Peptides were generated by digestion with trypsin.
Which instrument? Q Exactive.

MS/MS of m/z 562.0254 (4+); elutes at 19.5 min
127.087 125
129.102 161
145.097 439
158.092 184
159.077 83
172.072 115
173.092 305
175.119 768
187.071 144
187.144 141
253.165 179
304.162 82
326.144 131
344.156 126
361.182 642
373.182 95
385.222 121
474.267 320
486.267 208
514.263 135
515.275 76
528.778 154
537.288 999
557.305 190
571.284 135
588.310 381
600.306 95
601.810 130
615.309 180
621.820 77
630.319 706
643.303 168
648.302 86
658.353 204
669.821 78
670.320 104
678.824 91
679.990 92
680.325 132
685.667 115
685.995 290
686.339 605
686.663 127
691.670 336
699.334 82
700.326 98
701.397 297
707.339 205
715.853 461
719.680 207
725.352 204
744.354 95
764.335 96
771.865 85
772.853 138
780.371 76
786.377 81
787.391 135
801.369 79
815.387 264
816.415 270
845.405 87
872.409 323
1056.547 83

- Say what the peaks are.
  175.119 is y1 +R, 304.162 is y2 +E, 361.182 is y3 +G, 474.267 is y4 +L, 588.310 is y5 +N, 701.397 is y6 +I, 816.415 is y7 +D, 537.288 is y9^2 +TR, 601.810 is y10^2 +E, 630.319 is y11^2 +G, 715.853 is y13^2 +GN, 780.371 is y14^2 +E, 691.670 is y18^3, 725.352 is y19^3 +T, 173.092 is b2 +AT, 557.305 is b5 +LRD, 815.387 is b7 +EE, 872.409 is b8 +G, 772.853 is b14^2, 158.092 is y1-NH3, 344.156 is y3-NH3, 571.284 is y5-NH3, 1056.547 is y9-NH3, 528.778 is y9-NH3^2, 678.824 is y12-NH3^2, 707.339 is y13-NH3^2, 771.865 is y14-NH3^2, 764.335 is b14-NH3^2, 145.097 is a2, 787.391 is a7, 159.077 is internal EG-CO, 172.072 is internal GN, 187.071 is internal EG, 373.182 is internal TRD, 385.222 is internal LRD, 486.267 is internal TLRD, 514.263 is internal LRDE

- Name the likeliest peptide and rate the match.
  ATLRDEEGNGETRDINLGER
Conf.: secure
Other contenders: none close

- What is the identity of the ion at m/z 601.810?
  Peak at m/z 601.810, assigned y10^2: the last 10 residues (ETRDINLGER), charge 2+.